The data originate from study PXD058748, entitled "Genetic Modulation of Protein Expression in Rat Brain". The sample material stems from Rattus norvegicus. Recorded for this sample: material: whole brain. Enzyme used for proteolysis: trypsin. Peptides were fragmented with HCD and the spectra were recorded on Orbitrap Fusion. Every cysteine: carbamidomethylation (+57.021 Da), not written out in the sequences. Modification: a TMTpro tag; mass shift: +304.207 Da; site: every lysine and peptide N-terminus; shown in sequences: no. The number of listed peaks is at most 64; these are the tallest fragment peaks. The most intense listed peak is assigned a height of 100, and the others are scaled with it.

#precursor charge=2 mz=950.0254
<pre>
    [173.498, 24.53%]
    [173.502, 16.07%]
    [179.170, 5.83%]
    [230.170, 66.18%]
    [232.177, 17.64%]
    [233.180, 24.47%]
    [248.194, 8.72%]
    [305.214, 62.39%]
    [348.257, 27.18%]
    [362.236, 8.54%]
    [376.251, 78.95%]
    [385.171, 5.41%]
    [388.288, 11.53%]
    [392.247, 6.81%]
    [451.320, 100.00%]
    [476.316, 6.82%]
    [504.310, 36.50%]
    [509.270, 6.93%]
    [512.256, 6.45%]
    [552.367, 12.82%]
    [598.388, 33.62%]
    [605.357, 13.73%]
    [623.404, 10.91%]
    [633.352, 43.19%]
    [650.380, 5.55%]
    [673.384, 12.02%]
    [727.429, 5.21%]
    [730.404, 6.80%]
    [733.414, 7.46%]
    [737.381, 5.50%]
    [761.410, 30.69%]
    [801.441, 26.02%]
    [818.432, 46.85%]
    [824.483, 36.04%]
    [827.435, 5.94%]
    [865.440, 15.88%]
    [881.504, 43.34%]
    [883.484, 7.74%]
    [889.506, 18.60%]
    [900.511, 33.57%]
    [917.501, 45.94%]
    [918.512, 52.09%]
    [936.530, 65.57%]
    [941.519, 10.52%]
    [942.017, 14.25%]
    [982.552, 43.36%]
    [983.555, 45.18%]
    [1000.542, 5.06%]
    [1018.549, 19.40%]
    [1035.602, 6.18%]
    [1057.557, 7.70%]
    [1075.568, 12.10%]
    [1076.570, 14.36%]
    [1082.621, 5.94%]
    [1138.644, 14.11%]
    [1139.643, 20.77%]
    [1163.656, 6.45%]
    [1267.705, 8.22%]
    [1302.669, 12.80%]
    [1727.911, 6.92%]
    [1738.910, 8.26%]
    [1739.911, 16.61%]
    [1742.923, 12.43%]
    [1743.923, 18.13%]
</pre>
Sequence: AQEQGVTGPEFK
How sure: confident
Formula: C72[13C]14H137N17[15N]4O26; Backbone bonds with an ion: 11 of 11; Protein's organism: Rattus norvegicus; Observed mass: 1898.036 Da; Order taken from the database: none
Assigned peaks: y1 at 451.32 | b1 at 376.25 | whole tag at 305.21 | b6 M+1 at 918.51 | b5 at 818.43 | b6 at 917.50 | y6 M+1 at 983.56 | y6 at 982.55 | y5 at 881.50 | b3 at 633.35 | b2 at 504.31 | y4 at 824.48 | y2 at 598.39 | b4 at 761.41 | a1 at 348.26 | b7 at 1018.55 | a6 at 889.51 | b8 M+1 at 1076.57 | prec-NH3^2 M+1 at 942.02 | y8 at 1138.64 | a3 at 605.36 | b8 at 1075.57 | prec-NH3^2 at 941.52 | b8-H2O at 1057.56 | a4 at 733.41 | a2 at 476.32 | internal TGPE at 385.17 | y3 at 727.43 | b7-H2O at 1000.54